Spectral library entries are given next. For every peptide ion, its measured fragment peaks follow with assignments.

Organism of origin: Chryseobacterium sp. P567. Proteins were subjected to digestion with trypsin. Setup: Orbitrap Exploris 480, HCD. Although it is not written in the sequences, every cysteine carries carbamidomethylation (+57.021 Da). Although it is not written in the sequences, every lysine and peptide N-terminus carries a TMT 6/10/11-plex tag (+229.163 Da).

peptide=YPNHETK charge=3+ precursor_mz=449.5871
1034.592 (1)
743.423 (2) <y4>
741.387 (2) <b4>
724.361 (3) <b4-17>
713.394 (2) <a4>
616.350 (2)
606.367 (30) <y3>
604.329 (62) <b3>
603.327 (2)
596.361 (7)
595.861 (3)
588.356 (10) <y3-18>
577.793 (1)
576.334 (12) <a3>
560.343 (1)
507.312 (4)
490.286 (4) <b2>
477.767 (2) <y6^2>
477.323 (49) <y2>
476.320 (1)
473.256 (6)
469.252 (3) <y6-17^2>
468.759 (1) <y6-18^2>
460.245 (2)
459.313 (2) <y2-18>
443.913 (6) <p-17^3>
443.584 (4) <p-18^3>
437.909 (4)
435.720 (4) <b5^2>
433.297 (2)
427.205 (4) <b5-17^2>
421.724 (2)
413.208 (2)
412.212 (3)
403.206 (4)
393.234 (28) <b1>
376.276 (18) <y1>
372.217 (5) <y4^2>
371.198 (8) <b4^2>
365.239 (6) <a1>
363.211 (1) <y4-18^2>
362.685 (13) <b4-17^2>
362.194 (2) <b4-18^2>
357.201 (6)
354.206 (2)
348.687 (24)
344.214 (2)
304.140 (2)
267.109 (4) <int HE>
263.663 (2)
255.150 (2)
249.098 (2) <int HE-18>
248.181 (5)
239.114 (2) <int HE-28>
230.170 (26) <whole tag>
218.056 (2)
212.103 (2) <int PN>
202.078 (13)
188.160 (1)
176.159 (2)
175.156 (2)
173.149 (1)
136.076 (1) <immonium Y>
110.071 (100) <immonium H>
Confidence: 0.99